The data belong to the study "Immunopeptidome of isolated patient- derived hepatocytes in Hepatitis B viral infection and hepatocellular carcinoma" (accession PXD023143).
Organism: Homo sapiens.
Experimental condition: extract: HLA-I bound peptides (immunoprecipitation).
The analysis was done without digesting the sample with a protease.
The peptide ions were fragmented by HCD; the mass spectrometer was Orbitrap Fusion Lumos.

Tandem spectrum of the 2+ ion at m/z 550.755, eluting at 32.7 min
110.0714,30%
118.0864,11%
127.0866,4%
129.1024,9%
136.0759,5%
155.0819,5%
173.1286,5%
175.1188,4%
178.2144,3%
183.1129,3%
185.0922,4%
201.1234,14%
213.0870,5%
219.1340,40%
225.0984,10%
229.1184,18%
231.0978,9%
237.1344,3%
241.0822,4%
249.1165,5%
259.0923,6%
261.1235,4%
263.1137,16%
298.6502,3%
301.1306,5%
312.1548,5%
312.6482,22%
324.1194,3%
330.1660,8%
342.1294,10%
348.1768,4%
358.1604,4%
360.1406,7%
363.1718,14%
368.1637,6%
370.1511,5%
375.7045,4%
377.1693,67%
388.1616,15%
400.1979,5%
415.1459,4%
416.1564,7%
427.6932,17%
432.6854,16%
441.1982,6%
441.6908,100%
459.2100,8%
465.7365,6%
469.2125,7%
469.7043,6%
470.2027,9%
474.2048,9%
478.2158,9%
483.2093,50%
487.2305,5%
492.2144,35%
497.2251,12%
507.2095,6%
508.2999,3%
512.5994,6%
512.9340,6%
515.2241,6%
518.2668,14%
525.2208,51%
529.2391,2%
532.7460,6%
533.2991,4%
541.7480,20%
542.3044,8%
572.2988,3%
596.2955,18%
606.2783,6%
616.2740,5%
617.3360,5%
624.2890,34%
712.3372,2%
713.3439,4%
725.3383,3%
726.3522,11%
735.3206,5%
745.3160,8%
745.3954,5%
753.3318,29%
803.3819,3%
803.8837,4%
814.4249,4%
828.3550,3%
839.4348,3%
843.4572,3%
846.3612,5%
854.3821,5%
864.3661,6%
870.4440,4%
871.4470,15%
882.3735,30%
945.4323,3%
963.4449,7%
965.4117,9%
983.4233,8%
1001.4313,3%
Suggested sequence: HSYHVEETV - 0.99
PTMs: none | Formula: C48H69N13O17 | Calculated monoisotopic mass: 1099.4934 Da | Protein match: Aspartyl/asparaginyl beta-hydroxylase (ASPH, Q12797)
Interpreted peaks: {"441.6908": "b7(2+)", "377.1693": "b6(2+)", "525.2208": "b4", "483.2093": "b8-H2O(2+)", "219.1340": "y2", "492.2144": "b8(2+)", "624.2890": "b5", "882.3735": "b7", "110.0714": "Imm-H", "753.3318": "b6", "312.6482": "b5(2+)", "541.7480": "precursor-H2O(2+)", "596.2955": "a5", "229.1184": "internal VE", "432.6854": "b7-H2O(2+)", "263.1137": "b4(2+)", "388.1616": "b3", "201.1234": "y2-H2O", "497.2251": "a4", "118.0864": "y1", "342.1294": "internal EET-H2O", "225.0984": "b2", "965.4117": "b8-H2O", "231.0978": "internal ET", "459.2100": "y4-H2O", "330.1660": "y3-H2O", "983.4233": "b8", "360.1406": "internal EET", "963.4449": "y8", "259.0923": "internal EE", "606.2783": "b5-H2O", "507.2095": "b4-H2O", "864.3661": "b7-H2O", "368.1637": "b6-H2O(2+)", "854.3821": "a7", "213.0870": "internal ET-H2O", "487.2305": "internal SYHV", "400.1979": "internal YHV", "735.3206": "b6-H2O", "136.0759": "Imm-Y", "370.1511": "b3-H2O", "301.1306": "internal YH", "241.0822": "internal EE-H2O", "358.1604": "internal VEE", "713.3439": "y6", "348.1768": "y3", "725.3383": "a6", "945.4323": "y8-H2O", "237.1344": "internal HV", "529.2391": "internal YHVE"}